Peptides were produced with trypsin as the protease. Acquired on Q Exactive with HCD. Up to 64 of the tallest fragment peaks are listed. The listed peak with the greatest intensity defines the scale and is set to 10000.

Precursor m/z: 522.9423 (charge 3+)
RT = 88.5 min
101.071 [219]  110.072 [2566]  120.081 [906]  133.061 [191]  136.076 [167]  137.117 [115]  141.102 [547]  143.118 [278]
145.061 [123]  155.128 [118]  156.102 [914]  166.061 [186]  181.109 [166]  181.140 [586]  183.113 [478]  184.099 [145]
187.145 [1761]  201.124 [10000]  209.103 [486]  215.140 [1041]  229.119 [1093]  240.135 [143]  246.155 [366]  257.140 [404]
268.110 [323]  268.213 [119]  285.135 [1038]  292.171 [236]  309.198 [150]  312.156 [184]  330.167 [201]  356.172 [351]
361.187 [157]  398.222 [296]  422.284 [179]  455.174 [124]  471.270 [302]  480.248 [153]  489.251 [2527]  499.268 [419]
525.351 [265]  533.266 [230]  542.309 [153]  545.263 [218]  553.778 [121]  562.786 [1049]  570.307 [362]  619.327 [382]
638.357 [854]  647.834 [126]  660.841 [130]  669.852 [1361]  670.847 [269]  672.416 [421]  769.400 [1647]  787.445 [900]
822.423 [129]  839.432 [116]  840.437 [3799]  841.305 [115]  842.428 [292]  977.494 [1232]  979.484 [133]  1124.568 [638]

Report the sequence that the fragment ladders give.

The precursor ion (m/z 522.9423, charge 3+) has a neutral mass of 1565.805 Da.

y ions in order from the C-terminus, measured from water plus a proton (19.018):
y1 181.140: +162.122 = R(+6.02)
y2 309.198: +128.058 = Q
y3 422.284: +113.086 = L/I
y5 638.357: +216.073 = a mass that would fit D + T, or E + S
y6 769.400: +131.043 = M
y7 840.437: +71.037 = A
y8 977.494: +137.057 = H
y9 1124.568: +147.074 = F
The whole peptide (MH+) lies 442.24 above the last y ion, matching a gap (residues unknown)

b series, read from the N-terminus, beginning at a proton (1.007):
b2 229.119: +228.112 = a mass that would fit D + L/I, or E + V, or M + P
b3 330.167: +101.048 = T

Across the two ladders, b 330.167 to the complement of y 1124.568: 113.08 = L/I

From these steps alone: {228.112}TLFHAM{216.073}LQR(+6). L = Leu or Ile.

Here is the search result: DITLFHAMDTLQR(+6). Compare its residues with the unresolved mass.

The gap of 228.112 is DI, calculated 228.111.
The gap of 216.073 is DT, calculated 216.075.
Peptide mass: 1565.797 Da (calculated).

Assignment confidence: 99%
Interpreted peaks: immonium Q = 101.071 | immonium H = 110.072 | immonium F = 120.081 | internal HA-CO = 181.109 | y(1) = 181.140 | internal IT-CO = 187.145 | a(2) = 201.124 | internal HA = 209.103 | internal IT = 215.140 | b(2) = 229.119 | internal FH-CO = 257.140 | internal FH = 285.135 | y(2)-NH3 = 292.171 | y(2) = 309.198 | b(3)-H2O = 312.156 | b(3) = 330.167 | internal FHA = 356.172 | internal LFH = 398.222 | y(3) = 422.284 | internal HAMD = 455.174 | y(8)-H2O^2 = 480.248 | y(8)^2 = 489.251 | internal TLFH = 499.268 | y(9)-H2O^2 = 553.778 | y(9)^2 = 562.786 | y(10)^2 = 619.327 | y(5) = 638.357 | y(11)-H2O^2 = 660.841 | y(11)^2 = 669.852 | y(6) = 769.400 | y(7)-H2O = 822.423 | y(7) = 840.437 | y(8) = 977.494 | y(9) = 1124.568